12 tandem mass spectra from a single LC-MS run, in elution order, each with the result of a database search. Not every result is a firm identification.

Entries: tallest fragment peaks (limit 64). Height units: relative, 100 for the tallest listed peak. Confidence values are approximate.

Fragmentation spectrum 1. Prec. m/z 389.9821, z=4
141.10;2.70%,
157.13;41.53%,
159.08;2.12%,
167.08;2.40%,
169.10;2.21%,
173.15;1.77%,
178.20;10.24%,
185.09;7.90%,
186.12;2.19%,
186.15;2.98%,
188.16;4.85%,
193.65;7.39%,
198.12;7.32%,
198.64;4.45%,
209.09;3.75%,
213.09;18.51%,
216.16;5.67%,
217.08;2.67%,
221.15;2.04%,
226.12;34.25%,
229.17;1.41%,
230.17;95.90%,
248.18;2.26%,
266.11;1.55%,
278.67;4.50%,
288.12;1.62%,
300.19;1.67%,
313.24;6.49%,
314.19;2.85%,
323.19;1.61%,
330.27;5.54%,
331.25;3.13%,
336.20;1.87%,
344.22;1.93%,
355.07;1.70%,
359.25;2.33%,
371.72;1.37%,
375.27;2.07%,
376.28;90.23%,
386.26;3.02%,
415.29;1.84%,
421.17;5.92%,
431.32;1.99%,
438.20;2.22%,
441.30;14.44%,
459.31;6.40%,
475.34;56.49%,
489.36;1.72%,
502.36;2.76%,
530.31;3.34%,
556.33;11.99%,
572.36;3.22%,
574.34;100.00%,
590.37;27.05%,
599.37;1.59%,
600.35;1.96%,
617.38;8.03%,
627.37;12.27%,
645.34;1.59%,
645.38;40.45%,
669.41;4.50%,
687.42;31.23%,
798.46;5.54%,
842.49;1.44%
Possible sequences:
1. K[+229.1629]TDAPQPDVK[+229.1629] 65%
2. [+229.1629]-KTDAPQPDVK[+229.1629] 35%
Protein match: Calnexin (Canx, P35564)
Residues: 517-526
Observed mass: 1555.899 Da
Matched peaks for the first candidate:
376.28: y1
475.34: y2
590.37: y3
687.42: y4
344.22: y4^2+
459.31: b2
574.34: b3
645.38: b4
323.19: b4^2+
371.72: b5^2+
359.25: y1-NH3
572.36: y3-H2O
669.41: y4-H2O
798.46: y5-NH3
441.30: b2-H2O
221.15: b2-H2O^2+
556.33: b3-H2O
278.67: b3-H2O^2+
627.37: b4-H2O
314.19: b4-H2O^2+
330.27: a1
431.32: a2
617.38: a4
141.10: internal AP-CO
169.10: internal AP
185.09: internal PD-CO
198.12: internal PQ-CO
213.09: internal PD
217.08: internal TD
226.12: internal PQ
288.12: internal TDA
438.20: internal PQPD
230.17: intact tag

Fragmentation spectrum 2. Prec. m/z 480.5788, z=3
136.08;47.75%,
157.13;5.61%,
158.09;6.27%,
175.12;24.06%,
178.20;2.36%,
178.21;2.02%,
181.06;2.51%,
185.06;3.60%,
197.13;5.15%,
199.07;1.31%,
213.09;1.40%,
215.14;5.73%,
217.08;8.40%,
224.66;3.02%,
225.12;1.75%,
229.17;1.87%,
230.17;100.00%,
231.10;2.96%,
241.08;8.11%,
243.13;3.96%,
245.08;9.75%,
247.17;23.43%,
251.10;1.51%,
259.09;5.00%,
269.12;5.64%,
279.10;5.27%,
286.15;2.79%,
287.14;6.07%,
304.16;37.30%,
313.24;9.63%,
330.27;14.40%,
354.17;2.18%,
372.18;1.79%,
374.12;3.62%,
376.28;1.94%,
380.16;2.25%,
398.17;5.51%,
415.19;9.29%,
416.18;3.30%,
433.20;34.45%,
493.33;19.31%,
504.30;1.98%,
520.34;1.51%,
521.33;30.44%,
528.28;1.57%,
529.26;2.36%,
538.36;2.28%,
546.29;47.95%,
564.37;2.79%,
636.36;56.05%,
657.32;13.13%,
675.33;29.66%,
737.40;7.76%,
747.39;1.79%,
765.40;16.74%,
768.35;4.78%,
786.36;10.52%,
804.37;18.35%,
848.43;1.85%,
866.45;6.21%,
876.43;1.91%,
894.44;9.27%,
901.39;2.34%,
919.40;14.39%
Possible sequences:
1. K[+229.1629]YDEELEER 95%
Modified residues: a TMT 6/10/11-plex tag on K1
Protein match: Transgelin (Tagln, P37804)
Residues: 21-29
Observed mass: 1438.715 Da
Matched peaks:
175.12: y1
304.16: y2
433.20: y3
546.29: y4
675.33: y5
804.37: y6
919.40: y7
521.33: b2
636.36: b3
765.40: b4
894.44: b5
158.09: y1-NH3
286.15: y2-H2O
287.14: y2-NH3
415.19: y3-H2O
416.18: y3-NH3
528.28: y4-H2O
529.26: y4-NH3
657.32: y5-H2O
786.36: y6-H2O
901.39: y7-H2O
504.30: b2-NH3
747.39: b4-H2O
876.43: b5-H2O
330.27: a1
493.33: a2
737.40: a4
866.45: a5
215.14: internal EL-CO
217.08: internal DE-CO
225.12: internal EL-H2O
231.10: internal EE-CO
241.08: internal EE-H2O
243.13: internal EL
245.08: internal DE
251.10: internal YD-CO
259.09: internal EE
279.10: internal YD
354.17: internal EEL-H2O
372.18: internal EEL
374.12: internal DEE
136.08: immonium Y
230.17: intact tag

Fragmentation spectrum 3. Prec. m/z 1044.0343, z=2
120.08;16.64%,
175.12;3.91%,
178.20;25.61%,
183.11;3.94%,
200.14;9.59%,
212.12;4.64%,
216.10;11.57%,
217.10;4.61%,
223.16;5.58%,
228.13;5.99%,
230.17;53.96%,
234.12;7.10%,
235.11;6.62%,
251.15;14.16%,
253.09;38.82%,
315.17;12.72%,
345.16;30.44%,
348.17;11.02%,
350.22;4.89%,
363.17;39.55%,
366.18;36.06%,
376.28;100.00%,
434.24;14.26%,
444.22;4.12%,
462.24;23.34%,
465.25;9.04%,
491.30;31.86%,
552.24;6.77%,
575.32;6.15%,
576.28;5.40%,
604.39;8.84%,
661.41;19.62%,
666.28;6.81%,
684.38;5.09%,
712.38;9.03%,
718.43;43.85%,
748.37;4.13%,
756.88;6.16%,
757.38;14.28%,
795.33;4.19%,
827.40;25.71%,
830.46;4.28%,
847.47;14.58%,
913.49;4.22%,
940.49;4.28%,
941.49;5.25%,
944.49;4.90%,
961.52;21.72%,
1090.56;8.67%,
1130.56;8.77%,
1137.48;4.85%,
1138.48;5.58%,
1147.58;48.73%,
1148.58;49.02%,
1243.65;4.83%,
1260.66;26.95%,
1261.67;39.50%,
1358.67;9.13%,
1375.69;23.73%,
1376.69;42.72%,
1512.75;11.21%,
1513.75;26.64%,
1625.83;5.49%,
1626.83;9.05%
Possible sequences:
1. FSQVLHDIGENEGGIDK[+229.1629] 99%
Modified residues: a TMT 6/10/11-plex tag on K17
Observed mass: 2086.054 Da
Matched peaks:
376.28: y1
491.30: y2
604.39: y3
661.41: y4
718.43: y5
847.47: y6
961.52: y7
1090.56: y8
1147.58: y9
1260.66: y10
1375.69: y11
1512.75: y12
756.88: y12^2+
1625.83: y13
235.11: b2
363.17: b3
462.24: b4
575.32: b5
712.38: b6
827.40: b7
940.49: b8
944.49: y7-NH3
1130.56: y9-NH3
1358.67: y11-NH3
748.37: y12-NH3^2+
217.10: b2-H2O
345.16: b3-H2O
444.22: b4-H2O
434.24: a4
684.38: a6
200.14: internal QV-CO
216.10: internal SQ
223.16: internal LH-CO
228.13: internal QV
251.15: internal LH
253.09: internal HD
315.17: internal SQV
350.22: internal VLH
366.18: internal LHD
465.25: internal VLHD
120.08: immonium F
230.17: intact tag
1148.58: y9 isotope
1261.67: y10 isotope
1626.83: y13 isotope

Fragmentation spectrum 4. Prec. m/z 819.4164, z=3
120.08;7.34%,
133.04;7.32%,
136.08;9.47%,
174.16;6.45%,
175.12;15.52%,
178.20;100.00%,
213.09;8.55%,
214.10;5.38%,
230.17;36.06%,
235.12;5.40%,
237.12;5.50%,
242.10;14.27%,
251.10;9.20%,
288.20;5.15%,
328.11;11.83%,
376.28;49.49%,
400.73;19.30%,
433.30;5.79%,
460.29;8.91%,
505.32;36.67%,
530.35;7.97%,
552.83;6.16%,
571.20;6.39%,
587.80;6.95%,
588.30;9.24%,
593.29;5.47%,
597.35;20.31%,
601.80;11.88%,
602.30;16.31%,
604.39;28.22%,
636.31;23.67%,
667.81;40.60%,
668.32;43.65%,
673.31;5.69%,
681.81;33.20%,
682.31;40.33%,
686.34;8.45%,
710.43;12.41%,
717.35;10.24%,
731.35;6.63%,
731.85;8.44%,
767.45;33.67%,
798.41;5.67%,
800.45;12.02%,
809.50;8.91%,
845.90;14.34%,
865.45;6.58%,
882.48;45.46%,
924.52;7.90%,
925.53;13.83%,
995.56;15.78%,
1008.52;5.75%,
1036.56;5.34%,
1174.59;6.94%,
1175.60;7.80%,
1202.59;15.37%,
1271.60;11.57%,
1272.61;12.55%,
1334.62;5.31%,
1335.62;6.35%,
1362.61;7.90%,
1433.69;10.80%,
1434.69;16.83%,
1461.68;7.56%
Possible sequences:
1. [+229.1629]-LRGEDGESEC[+57.0215]VIN[+0.9840]YVEK[+229.1629] 99%
Modified residues: a TMT 6/10/11-plex tag on the N-terminus, carbamidomethylation on C10, deamidation on N13 and a TMT 6/10/11-plex tag on K17
Protein match: Cytosolic 10-formyltetrahydrofolate dehydrogenase (Aldh1l1, Q8R0Y6)
Residues: 395-411
Observed mass: 2455.227 Da
Matched peaks:
376.28: y1
505.32: y2
604.39: y3
767.45: y4
882.48: y5
995.56: y6
800.45: b5
400.73: b5^2+
1202.59: b9
601.80: b9^2+
1362.61: b10
681.81: b10^2+
1461.68: b11
731.35: b11^2+
865.45: y5-NH3
1174.59: a9
1334.62: a10
1433.69: a11
133.04: immonium C(cam)
136.08: immonium Y
230.17: intact tag
602.30: b9^2+ isotope
682.31: b10^2+ isotope
731.85: b11^2+ isotope
1175.60: a9 isotope
1335.62: a10 isotope
1434.69: a11 isotope

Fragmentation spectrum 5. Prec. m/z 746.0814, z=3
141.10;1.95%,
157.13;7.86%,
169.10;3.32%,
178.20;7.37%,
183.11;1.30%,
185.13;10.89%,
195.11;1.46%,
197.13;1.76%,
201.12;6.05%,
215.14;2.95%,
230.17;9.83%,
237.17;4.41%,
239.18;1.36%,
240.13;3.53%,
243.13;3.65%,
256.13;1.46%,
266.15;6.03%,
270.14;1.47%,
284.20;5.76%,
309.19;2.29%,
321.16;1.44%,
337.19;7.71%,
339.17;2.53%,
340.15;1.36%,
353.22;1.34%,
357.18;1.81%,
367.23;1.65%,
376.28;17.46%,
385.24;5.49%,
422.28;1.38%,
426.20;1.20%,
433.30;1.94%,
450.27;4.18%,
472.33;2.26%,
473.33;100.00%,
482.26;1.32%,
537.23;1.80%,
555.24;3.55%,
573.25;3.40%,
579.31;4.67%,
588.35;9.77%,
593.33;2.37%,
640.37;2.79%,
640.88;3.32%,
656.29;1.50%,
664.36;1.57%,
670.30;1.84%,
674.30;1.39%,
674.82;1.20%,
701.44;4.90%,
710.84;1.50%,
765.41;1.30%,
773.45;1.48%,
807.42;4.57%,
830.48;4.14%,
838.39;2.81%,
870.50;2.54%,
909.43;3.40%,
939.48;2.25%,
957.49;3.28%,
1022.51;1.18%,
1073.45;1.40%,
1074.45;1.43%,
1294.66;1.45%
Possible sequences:
1. ALVTPASTSEPPAALELDPK[+229.1629] 99%
Modified residues: a TMT 6/10/11-plex tag on K20
Protein match: Receptor expression-enhancing protein 6 (Reep6, Q9JM62)
Residues: 182-201
Observed mass: 2235.222 Da
Matched peaks:
376.28: y1
473.33: y2
237.17: y2^2+
588.35: y3
701.44: y4
830.48: y5
185.13: b2
284.20: b3
385.24: b4
957.49: b10
367.23: b4-H2O
939.48: b10-H2O
157.13: a2
141.10: internal PA-CO
169.10: internal PA
183.11: internal VT-H2O
195.11: internal PP
201.12: internal VT
215.14: internal LE-CO
240.13: internal PAA
243.13: internal LE
256.13: internal PAS
266.15: internal PPA
270.14: internal TPA
337.19: internal PPAA
353.22: internal PAAL
357.18: internal TPAS
450.27: internal PPAAL
482.26: internal PAALE
573.25: internal PASTSE
579.31: internal PPAALE
230.17: intact tag

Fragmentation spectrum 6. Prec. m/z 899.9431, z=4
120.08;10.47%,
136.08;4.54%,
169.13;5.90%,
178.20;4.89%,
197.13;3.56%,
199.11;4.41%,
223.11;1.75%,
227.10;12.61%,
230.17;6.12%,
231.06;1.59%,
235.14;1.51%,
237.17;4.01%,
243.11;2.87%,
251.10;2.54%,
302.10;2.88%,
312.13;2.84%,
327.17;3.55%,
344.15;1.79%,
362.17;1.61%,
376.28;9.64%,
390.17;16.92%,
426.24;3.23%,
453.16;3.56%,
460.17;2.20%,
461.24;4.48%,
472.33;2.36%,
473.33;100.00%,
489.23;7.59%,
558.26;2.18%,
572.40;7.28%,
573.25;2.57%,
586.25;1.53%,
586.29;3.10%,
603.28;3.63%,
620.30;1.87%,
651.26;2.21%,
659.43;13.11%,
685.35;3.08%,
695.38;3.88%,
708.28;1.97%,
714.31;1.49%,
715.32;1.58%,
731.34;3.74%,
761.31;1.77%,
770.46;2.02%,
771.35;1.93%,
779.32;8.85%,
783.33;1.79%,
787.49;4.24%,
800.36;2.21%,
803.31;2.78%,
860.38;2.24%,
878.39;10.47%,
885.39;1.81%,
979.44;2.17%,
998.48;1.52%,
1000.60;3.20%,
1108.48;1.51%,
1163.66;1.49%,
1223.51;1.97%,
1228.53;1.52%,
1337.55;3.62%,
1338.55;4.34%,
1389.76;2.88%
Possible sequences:
1. YSSDPTGAVTEDNIDDAFLPVPEYVNQSVPK[+229.1629] 99%
Modified residues: a TMT 6/10/11-plex tag on K31
Protein match: Epidermal growth factor receptor (Egfr, Q01279)
Residues: 1069-1099
Observed mass: 3595.743 Da
Matched peaks:
376.28: y1
473.33: y2
237.17: y2^2+
572.40: y3
659.43: y4
787.49: y5
1000.60: y7
1163.66: y8
1389.76: y10
695.38: y10^2+
251.10: b2
453.16: b4
651.26: b6
708.28: b7
779.32: b8
878.39: b9
979.44: b10
1108.48: b11
1223.51: b12
1337.55: b13
770.46: y5-NH3
761.31: b8-H2O
860.38: b9-H2O
223.11: a2
169.13: internal PV-CO
197.13: internal PV
199.11: internal PT
227.10: internal PE
231.06: internal DD
243.11: internal NQ
302.10: internal DDA
327.17: internal PTGA
344.15: internal IDD
390.17: internal PEY
426.24: internal PTGAV
460.17: internal TEDN
489.23: internal VPEY
586.29: internal PVPEY
603.28: internal PEYVN
685.35: internal PVPEYV
731.34: internal PEYVNQ
120.08: immonium F
136.08: immonium Y
230.17: intact tag
1338.55: b13 isotope

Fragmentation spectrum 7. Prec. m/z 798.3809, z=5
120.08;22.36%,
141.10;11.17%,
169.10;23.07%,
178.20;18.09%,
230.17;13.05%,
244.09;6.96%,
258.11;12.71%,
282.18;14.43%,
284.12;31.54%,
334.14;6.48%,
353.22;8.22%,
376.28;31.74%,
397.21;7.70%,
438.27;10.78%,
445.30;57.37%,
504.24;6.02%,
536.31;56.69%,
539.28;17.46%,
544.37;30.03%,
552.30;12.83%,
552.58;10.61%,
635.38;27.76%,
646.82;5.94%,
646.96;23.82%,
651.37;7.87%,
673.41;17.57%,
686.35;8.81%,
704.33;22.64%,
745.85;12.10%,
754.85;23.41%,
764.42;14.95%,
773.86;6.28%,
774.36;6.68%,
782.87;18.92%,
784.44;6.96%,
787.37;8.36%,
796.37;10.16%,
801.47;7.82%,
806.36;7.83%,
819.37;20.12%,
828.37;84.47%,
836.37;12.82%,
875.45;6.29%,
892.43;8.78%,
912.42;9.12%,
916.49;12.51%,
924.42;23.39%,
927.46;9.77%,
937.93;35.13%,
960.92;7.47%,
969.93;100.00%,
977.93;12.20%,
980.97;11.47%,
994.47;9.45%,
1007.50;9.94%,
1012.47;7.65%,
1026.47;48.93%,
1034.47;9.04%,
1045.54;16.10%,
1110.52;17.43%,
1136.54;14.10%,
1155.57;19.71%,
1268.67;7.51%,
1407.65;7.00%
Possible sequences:
1. [+229.1629]-AHC[+57.0215]LSEVEHDTM[+31.9898]PADLPAIAADFVEDQEVC[+57.0215]K[+229.1629] 90%
Modified residues: a TMT 6/10/11-plex tag on the N-terminus, carbamidomethylation on C3, dioxidation on M12, carbamidomethylation on C30 and a TMT 6/10/11-plex tag on K31
Protein match: Albumin (Alb, P07724)
Residues: 311-341
Observed mass: 3986.868 Da
Matched peaks:
376.28: y1
536.31: y2
635.38: y3
764.42: y4
1007.50: y6
1136.54: y7
438.27: b2
927.46: b6
1155.57: b8
646.82: b9^2+
1407.65: b10
704.33: b10^2+
754.85: b11^2+
836.37: b12^2+
977.93: b15^2+
1034.47: b16^2+
994.47: b25^3+
875.45: y5-NH3
745.85: b11-H2O^2+
258.11: internal AAD
282.18: internal LPA
284.12: internal PAD
334.14: internal ADF
353.22: internal PAIA
397.21: internal PADL
539.28: internal PAIAAD
120.08: immonium F
230.17: intact tag

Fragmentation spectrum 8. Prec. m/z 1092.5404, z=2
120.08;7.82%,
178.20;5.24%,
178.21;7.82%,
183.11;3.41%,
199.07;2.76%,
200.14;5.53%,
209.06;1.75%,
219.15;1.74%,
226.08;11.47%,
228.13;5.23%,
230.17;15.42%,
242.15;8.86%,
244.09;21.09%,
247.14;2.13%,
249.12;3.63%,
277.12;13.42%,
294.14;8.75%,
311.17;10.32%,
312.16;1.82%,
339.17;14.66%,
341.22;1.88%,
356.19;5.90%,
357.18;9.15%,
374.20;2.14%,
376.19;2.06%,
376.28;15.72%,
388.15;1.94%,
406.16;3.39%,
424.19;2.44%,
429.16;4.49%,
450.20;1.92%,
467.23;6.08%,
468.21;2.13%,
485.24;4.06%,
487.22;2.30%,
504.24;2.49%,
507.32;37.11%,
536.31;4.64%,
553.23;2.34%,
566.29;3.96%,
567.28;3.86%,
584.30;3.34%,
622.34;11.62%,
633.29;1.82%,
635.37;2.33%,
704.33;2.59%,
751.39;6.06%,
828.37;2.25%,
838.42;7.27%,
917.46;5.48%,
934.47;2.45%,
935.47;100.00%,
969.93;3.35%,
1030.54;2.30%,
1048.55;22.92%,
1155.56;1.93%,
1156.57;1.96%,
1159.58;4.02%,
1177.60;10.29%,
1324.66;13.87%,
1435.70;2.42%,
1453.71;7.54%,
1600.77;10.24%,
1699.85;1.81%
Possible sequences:
1. ENIQVFEFELPSEDMK[+229.1629] 99%
Modified residues: a TMT 6/10/11-plex tag on K16
Protein match: Aldo-keto reductase family 1, member C19 (Akr1c19, G3X9Y6)
Residues: 279-294
Observed mass: 2183.066 Da
Matched peaks:
376.28: y1
507.32: y2
622.34: y3
751.39: y4
838.42: y5
935.47: y6
1048.55: y7
1177.60: y8
1324.66: y9
1453.71: y10
1600.77: y11
1699.85: y12
244.09: b2
357.18: b3
485.24: b4
584.30: b5
917.46: y6-H2O
1030.54: y7-H2O
1159.58: y8-H2O
1435.70: y10-H2O
226.08: b2-H2O
339.17: b3-H2O
467.23: b4-H2O
468.21: b4-NH3
566.29: b5-H2O
567.28: b5-NH3
200.14: internal NI-CO
219.15: internal VF-CO
228.13: internal NI
242.15: internal IQ
247.14: internal VF
249.12: internal FE-CO
277.12: internal FE
341.22: internal IQV
356.19: internal NIQ
376.19: internal VFE
388.15: internal EFE-H2O
406.16: internal EFE
424.19: internal FEF
429.16: internal PSED
504.24: internal QVFE
553.23: internal FEFE
120.08: immonium F
230.17: intact tag

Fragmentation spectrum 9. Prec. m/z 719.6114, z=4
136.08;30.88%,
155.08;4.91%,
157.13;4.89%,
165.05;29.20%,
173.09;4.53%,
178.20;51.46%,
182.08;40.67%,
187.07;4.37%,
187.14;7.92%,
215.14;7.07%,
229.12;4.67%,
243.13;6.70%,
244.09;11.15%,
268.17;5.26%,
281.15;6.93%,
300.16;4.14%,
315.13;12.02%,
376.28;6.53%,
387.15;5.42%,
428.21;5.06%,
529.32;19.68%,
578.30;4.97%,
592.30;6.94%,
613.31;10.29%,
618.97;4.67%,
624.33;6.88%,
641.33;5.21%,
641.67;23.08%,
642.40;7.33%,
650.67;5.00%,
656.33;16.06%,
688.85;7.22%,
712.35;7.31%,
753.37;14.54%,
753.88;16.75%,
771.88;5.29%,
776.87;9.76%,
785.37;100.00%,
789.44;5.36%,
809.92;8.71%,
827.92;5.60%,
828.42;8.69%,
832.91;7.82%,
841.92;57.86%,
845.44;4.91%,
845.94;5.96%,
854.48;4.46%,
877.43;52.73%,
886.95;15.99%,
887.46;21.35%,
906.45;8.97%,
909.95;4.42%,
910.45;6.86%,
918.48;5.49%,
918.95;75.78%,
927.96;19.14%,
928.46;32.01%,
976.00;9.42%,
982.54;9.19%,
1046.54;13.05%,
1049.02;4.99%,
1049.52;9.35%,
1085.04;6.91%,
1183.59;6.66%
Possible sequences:
1. [+229.1629]-LADLM[+15.9949]EQHQEELATIEALDAGAVY 99%
Modified residues: a TMT 6/10/11-plex tag on the N-terminus and oxidation on M5
Protein match: Cytosolic 10-formyltetrahydrofolate dehydrogenase (Aldh1l1, Q8R0Y6)
Residues: 492-515
Observed mass: 2874.416 Da
Matched peaks:
182.08: y1
281.15: y2
529.32: b3
642.40: b4
789.44: b5
918.48: b6
1046.54: b7
1183.59: b8
592.30: b8^2+
656.33: b9^2+
785.37: b11^2+
841.92: b12^2+
877.43: b13^2+
927.96: b14^2+
1049.02: b16^2+
906.45: y17-H2O^2+
854.48: b6-CH4SO
982.54: b7-CH4SO
712.35: b10-NH3^2+
776.87: b11-NH3^2+
832.91: b12-H2O^2+
918.95: b14-H2O^2+
155.08: internal AT-H2O
173.09: internal AT
187.07: internal AD
187.14: internal TI-CO
215.14: internal TI
229.12: internal DL
243.13: internal EL
244.09: internal DAG
300.16: internal ADL
315.13: internal DAGA
387.15: internal QEE
136.08: immonium Y
928.46: b14^2+ isotope
1049.52: b16^2+ isotope

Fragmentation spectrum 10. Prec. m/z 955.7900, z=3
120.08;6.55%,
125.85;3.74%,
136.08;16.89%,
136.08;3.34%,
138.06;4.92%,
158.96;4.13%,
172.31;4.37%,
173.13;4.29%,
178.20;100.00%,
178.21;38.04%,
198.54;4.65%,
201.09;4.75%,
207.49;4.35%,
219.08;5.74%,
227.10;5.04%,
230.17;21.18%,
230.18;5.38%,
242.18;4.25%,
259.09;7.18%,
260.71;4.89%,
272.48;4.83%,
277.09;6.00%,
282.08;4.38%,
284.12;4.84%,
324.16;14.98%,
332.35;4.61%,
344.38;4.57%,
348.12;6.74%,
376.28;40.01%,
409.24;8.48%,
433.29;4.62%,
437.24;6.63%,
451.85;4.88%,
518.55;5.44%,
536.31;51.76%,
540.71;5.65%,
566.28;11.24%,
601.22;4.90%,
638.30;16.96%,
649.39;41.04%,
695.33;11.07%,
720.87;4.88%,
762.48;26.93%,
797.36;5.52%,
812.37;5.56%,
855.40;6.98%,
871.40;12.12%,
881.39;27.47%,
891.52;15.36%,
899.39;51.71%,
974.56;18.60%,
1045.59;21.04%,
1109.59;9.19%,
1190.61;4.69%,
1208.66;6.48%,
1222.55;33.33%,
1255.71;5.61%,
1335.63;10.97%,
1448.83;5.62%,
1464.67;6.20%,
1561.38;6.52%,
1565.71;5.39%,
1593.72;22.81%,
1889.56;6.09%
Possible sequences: unidentified
Observed mass: 2864.348 Da

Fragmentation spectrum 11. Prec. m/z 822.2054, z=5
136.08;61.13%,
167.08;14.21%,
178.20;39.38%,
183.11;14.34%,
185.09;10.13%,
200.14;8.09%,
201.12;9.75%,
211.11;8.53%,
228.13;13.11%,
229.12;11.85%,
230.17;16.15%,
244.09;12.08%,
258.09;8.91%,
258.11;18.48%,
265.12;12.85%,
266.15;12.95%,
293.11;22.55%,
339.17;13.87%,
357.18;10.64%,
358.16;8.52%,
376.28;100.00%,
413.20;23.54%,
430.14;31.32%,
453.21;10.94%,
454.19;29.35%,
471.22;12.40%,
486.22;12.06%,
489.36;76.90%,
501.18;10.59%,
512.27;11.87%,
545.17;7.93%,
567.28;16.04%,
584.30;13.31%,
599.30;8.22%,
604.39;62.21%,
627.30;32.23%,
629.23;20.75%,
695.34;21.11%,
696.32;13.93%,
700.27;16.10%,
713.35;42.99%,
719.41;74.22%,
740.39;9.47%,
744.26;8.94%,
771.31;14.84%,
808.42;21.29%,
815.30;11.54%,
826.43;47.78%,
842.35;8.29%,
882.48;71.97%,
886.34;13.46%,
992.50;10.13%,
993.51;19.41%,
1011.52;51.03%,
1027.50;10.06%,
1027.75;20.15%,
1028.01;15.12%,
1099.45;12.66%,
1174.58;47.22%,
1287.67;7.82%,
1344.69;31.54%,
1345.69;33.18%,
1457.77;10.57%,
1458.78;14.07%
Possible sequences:
1. QVQDLELPSVEVDPC[+57.0215]GDAQAAAEGAVLGLYEYDDLK[+229.1629] 90%
Modified residues: carbamidomethylation on C15 and a TMT 6/10/11-plex tag on K36
Protein match: Cytosol aminopeptidase (Lap3, Q9CPY7)
Residues: 131-166
Observed mass: 4105.991 Da
Matched peaks:
376.28: y1
489.36: y2
604.39: y3
719.41: y4
882.48: y5
1011.52: y6
1174.58: y7
1287.67: y8
1344.69: y9
1457.77: y10
228.13: b2
471.22: b4
584.30: b5
713.35: b6
826.43: b7
211.11: b2-NH3
339.17: b3-NH3
453.21: b4-H2O
454.19: b4-NH3
567.28: b5-NH3
695.34: b6-H2O
696.32: b6-NH3
808.42: b7-H2O
992.50: b9-H2O
200.14: a2
1027.50: precursor^4+
167.08: internal PS-H2O
185.09: internal PS
201.12: internal DL-CO
229.12: internal DL
244.09: internal QD
258.09: internal PC[+57.0215]
258.11: internal AEG
265.12: internal YE-CO
293.11: internal YE
357.18: internal QDL
358.16: internal DLE
413.20: internal PSVE
430.14: internal DPC[+57.0215]G
486.22: internal QDLE
501.18: internal PC[+57.0215]GDA
512.27: internal PSVEV
627.30: internal PSVEVD
629.23: internal PC[+57.0215]GDAQ
136.08: immonium Y
230.17: intact tag
1027.75: precursor^4+ isotope
1028.01: precursor^4+ 2nd isotope
1345.69: y9 isotope
1458.78: y10 isotope

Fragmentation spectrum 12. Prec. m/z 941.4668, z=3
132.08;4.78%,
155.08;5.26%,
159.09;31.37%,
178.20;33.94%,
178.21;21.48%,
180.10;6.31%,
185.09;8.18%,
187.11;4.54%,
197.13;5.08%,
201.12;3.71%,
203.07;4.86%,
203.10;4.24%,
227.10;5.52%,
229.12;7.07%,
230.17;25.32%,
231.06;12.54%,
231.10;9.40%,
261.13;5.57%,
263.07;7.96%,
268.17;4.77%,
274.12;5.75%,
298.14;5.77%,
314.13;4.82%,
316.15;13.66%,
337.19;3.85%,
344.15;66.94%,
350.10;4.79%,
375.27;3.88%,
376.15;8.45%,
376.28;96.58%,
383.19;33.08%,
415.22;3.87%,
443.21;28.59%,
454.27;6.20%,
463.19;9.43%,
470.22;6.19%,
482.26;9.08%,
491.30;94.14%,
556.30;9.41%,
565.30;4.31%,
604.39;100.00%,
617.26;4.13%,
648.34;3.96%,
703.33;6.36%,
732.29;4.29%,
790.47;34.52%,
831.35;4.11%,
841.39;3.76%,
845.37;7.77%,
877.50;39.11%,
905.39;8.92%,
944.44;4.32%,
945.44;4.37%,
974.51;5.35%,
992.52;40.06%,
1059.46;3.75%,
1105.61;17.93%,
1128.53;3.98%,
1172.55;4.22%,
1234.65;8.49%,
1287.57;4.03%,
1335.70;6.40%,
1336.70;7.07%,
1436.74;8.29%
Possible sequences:
1. DDLVLM[+15.9949]DSPGIDVTTELDSWIDK[+229.1629] 99%
Modified residues: oxidation on M6 and a TMT 6/10/11-plex tag on K23
Protein match: Mitofusin-2 (Mfn2, Q80U63)
Residues: 193-215
Observed mass: 2821.379 Da
Matched peaks:
376.28: y1
491.30: y2
604.39: y3
790.47: y4
877.50: y5
992.52: y6
1105.61: y7
1234.65: y8
1335.70: y9
1436.74: y10
231.06: b2
344.15: b3
443.21: b4
556.30: b5
703.33: b6
905.39: b8
1059.46: b10
1172.55: b11
1287.57: b12
974.51: y6-H2O
841.39: b8-CH4SO
203.07: a2
316.15: a3
415.22: a4
155.08: internal PG
185.09: internal SP
201.12: internal VT
203.10: internal TT
229.12: internal DL
231.10: internal TE
261.13: internal LM[+15.9949]
263.07: internal M[+15.9949]D
268.17: internal PGI
274.12: internal SW
350.10: internal M[+15.9949]DS
376.15: internal LM[+15.9949]D
383.19: internal PGID
463.19: internal LM[+15.9949]DS
482.26: internal PGIDV
159.09: immonium W
230.17: intact tag
1336.70: y9 isotope

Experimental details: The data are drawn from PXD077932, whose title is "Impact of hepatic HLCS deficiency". Sampled organism(s): Mus musculus. Conditions of this sample: run type: fraction series; material: liver; genotype: Hlcs floxed; time: 24 h fasted; tmt mix: eGFP-injected control and iCre-injected Hlcs liver knockout; fraction: 19. Peptides were generated by digestion with trypsin. Tandem mass spectra were obtained on Orbitrap Fusion Lumos by means of HCD fragmentation.